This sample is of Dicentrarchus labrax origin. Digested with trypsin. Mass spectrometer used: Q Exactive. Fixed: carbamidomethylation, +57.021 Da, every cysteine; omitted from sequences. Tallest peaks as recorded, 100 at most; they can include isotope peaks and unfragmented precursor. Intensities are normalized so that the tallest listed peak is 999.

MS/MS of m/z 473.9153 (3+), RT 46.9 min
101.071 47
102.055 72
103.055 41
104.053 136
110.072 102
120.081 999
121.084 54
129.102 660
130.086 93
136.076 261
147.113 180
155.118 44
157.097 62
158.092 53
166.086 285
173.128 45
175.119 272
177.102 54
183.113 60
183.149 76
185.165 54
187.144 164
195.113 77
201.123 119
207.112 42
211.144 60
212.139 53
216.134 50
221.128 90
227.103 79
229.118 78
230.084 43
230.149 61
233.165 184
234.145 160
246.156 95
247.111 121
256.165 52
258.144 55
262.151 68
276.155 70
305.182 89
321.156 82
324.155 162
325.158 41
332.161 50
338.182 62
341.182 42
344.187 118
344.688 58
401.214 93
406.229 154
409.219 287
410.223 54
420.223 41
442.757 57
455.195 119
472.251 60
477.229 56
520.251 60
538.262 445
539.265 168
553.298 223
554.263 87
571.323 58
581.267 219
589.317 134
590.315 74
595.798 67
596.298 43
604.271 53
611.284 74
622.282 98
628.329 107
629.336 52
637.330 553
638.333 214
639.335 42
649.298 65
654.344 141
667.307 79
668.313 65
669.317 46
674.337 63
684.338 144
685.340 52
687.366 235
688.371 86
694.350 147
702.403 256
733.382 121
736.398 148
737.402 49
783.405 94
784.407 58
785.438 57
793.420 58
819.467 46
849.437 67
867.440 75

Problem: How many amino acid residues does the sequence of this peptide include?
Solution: It has 12 residues.

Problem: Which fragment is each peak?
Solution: y1 at 175.119; y2 at 338.182; y3 at 409.219; y4 at 538.262; y5 at 637.330; y6 at 736.398; y7 at 867.440; y10++ at 595.798; b2 at 230.149; b5 at 553.298; b6 at 684.338; b7 at 783.405; y1-NH3 at 158.092; y2-NH3 at 321.156; y4-H2O at 520.251; b2-H2O at 212.139; b6-NH3 at 667.307; internal-PPE at 324.155; internal-PPEM at 455.195; internal-PPEMV at 554.263; immonium E at 102.055; immonium M at 104.053; immonium Y at 136.076; internal-PPE isotope at 325.158; y3 isotope at 410.223; y4 isotope at 539.265; y10++ isotope at 596.298; y5 isotope at 638.333; y5 2nd isotope at 639.335; b6-NH3 isotope at 668.313; b6-NH3 2nd isotope at 669.317; b6 isotope at 685.340; y6 isotope at 737.402; b7 isotope at 784.407

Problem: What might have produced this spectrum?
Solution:
- TKPPEMVVEAYR [0.99]

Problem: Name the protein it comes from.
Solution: Pyridoxal phosphate homeostasis protein (PROSC, A0A8P4GQX9), residues 45 to 56.

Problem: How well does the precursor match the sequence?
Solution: m/z calculated: 473.9149. Resulting error: +0.9 ppm.

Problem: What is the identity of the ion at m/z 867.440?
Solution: mz=867.440; ion=y7; description=the last 7 residues (MVVEAYR), charge 1+